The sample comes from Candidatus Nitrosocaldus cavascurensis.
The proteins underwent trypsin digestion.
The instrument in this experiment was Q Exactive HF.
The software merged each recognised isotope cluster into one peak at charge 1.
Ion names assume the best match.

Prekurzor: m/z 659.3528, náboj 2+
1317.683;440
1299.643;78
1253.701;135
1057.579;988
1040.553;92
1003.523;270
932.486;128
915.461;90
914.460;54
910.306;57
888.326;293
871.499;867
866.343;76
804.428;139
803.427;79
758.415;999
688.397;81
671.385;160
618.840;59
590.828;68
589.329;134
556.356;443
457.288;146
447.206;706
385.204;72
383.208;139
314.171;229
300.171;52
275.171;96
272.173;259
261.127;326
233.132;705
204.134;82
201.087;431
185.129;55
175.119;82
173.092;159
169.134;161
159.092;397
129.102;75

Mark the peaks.
175.119	y1
272.173	y2
457.288	y4
556.356	y5
671.385	y6
758.415	y7
871.499	y8
1057.579	y9
261.127	b2
447.206	b3
1040.553	y9-17
383.208	b3-64
233.132	a2
300.171	internal LW
159.092	W immonium

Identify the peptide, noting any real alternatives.
M[Oxidation]LWISDVGKPR - 99%

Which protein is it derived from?
Putative Copper resistance D domain protein (NCAV_1576, A0A2K5ASY5), residues 603 to 613.